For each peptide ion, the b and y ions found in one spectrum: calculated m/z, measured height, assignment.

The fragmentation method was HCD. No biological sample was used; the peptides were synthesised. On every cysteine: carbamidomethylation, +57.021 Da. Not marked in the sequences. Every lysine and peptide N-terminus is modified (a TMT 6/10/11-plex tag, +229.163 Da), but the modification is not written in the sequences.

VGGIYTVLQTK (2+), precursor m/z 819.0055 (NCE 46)
329.239(42.0) [b1], 376.276(33.0) [y1], 386.260(33.0) [b2], 443.282(100.0) [b3], 477.323(31.0) [y2], 556.366(70.0) [b4], 605.382(17.0) [y3], 718.466(15.0) [y4]
719.429(54.0) [b5], 817.534(4.0) [y5], 820.477(48.0) [b6], 918.582(4.0) [y6], 919.545(14.0) [b7], 1032.629(4.0) [b8], 1081.646(2.0) [y7], 1160.688(1.0) [b9]

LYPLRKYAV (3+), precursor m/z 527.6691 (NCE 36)
343.254(43.0) [b1], 433.276(6.0) [y5(2+)], 436.781(51.0) [b5(2+)], 506.318(100.0) [b2], 538.345(27.0) [y7(2+)], 603.370(12.0) [b3], 619.877(36.0) [y8(2+)], 709.445(45.0) [y4]
716.454(16.0) [b4], 1075.682(2.0) [y7]

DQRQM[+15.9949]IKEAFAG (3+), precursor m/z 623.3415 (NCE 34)
147.076(7.8) [y2], 294.145(2.6) [y3], 315.182(16.9) [b3(2+)], 345.197(100.0) [b1], 379.211(3.9) [b4(2+)], 452.729(1.3) [b5(2+)], 473.256(3.9) [b2], 629.357(2.6) [b3]
687.900(1.3) [b7(2+)], 752.421(3.9) [b8(2+)], 762.414(14.3) [y11(2+)], 787.940(6.5) [b9(2+)], 851.482(3.9) [y6], 964.567(2.6) [y7]

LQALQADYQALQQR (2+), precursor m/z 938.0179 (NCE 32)
175.119(27.0) [y1], 303.178(8.0) [y2], 343.254(67.0) [b1], 431.236(11.0) [y3], 471.313(62.0) [b2], 542.350(53.0) [b3], 544.320(9.0) [y4], 615.357(12.0) [y5]
655.434(45.0) [b4], 743.416(8.0) [y6], 783.493(35.0) [b5], 854.530(15.0) [b6], 906.479(100.0) [y7], 969.557(65.0) [b7], 1021.506(17.0) [y8], 1092.543(26.0) [y9]
1132.620(9.0) [b8], 1220.602(26.0) [y10], 1260.679(12.0) [b9], 1331.716(11.0) [b10], 1333.686(22.0) [y11], 1404.723(23.0) [y12], 1444.800(8.0) [b11], 1532.782(23.0) [y13]
1572.858(3.0) [b12], 1700.917(4.0) [b13]

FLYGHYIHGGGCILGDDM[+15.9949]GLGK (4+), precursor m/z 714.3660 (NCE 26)
375.723(5.0) [y5(2+)], 376.276(11.0) [y1], 424.237(2.0) [b5(2+)], 433.297(100.0) [y2], 490.750(1.0) [y7(2+)], 505.768(2.0) [b6(2+)], 519.260(2.0) [y8(2+)], 531.261(7.0) [b12(3+)]
546.381(12.0) [y3], 562.311(3.0) [b7(2+)], 568.955(4.0) [b13(3+)], 575.802(2.0) [y9(2+)], 603.403(34.0) [y4], 606.650(2.0) [b14(3+)], 625.657(2.0) [b15(3+)], 630.840(3.0) [b8(2+)]
659.351(2.0) [b9(2+)], 664.000(4.0) [b16(3+)], 687.861(2.0) [b10(2+)], 702.342(27.0) [b17(3+)], 716.372(2.0) [b11(2+)], 750.438(3.0) [y5], 751.354(14.0) [b18(3+)], 770.361(18.0) [b19(3+)]
796.388(12.0) [b12(2+)], 797.892(2.0) [y14(2+)], 847.466(1.0) [b5], 852.930(23.0) [b13(2+)], 865.465(2.0) [y6], 909.472(20.0) [b14(2+)], 937.982(5.0) [b15(2+)], 995.496(7.0) [b16(2+)]
1010.530(2.0) [b6], 1037.513(4.0) [y8], 1053.009(9.0) [b17(2+)], 1123.614(1.0) [b7], 1126.527(1.0) [b18(2+)], 1155.038(4.0) [b19(2+)]

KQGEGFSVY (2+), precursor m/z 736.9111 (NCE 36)
182.081(8.0) [y1], 281.150(4.0) [y2], 451.279(24.0) [b4(2+)], 479.790(38.0) [b5(2+)], 553.324(61.0) [b6(2+)], 587.428(10.0) [b1], 596.840(100.0) [b7(2+)], 646.374(17.0) [b8(2+)]
715.487(4.0) [b2], 772.508(2.0) [b3], 901.551(7.0) [b4], 958.572(9.0) [b5], 1105.641(7.0) [b6], 1192.673(6.0) [b7]

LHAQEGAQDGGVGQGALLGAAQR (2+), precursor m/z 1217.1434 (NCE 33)
175.119(20.0) [y1], 303.178(4.0) [y2], 343.254(45.0) [b1], 374.215(10.0) [y3], 445.252(8.0) [y4], 480.313(56.0) [b2], 502.273(27.0) [y5], 551.350(41.0) [b3]
615.357(14.0) [y6], 647.323(3.0) [b11(2+)], 679.409(33.0) [b4], 728.441(11.0) [y7], 789.397(3.0) [b14(2+)], 799.478(6.0) [y8], 808.451(41.0) [b5], 817.908(6.0) [b15(2+)]
853.426(11.0) [b16(2+)], 856.500(14.0) [y9], 865.473(12.0) [b6], 909.968(4.0) [b17(2+)], 936.510(13.0) [b7], 984.559(6.0) [y10], 1030.540(3.0) [b20(2+)], 1041.580(22.0) [y11]
1046.020(36.0) [y22(2+)], 1064.569(14.0) [b8], 1179.596(75.0) [b9], 1197.670(4.0) [y13], 1254.691(100.0) [y14], 1293.639(10.0) [b11], 1369.718(11.0) [y15], 1392.707(11.0) [b12]
1497.777(6.0) [y16], 1577.787(3.0) [b14], 1625.835(13.0) [y18], 1754.878(3.0) [y19]

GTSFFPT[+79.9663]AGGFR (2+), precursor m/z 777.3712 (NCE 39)
175.119(66.0) [y1], 287.192(25.0) [b1], 322.187(4.0) [y2], 379.209(5.0) [y3], 388.239(19.0) [b2], 436.230(14.0) [y4], 475.271(36.0) [b3], 507.267(33.0) [y5]
622.340(100.0) [b4], 769.408(90.0) [b5], 866.461(4.0) [b6]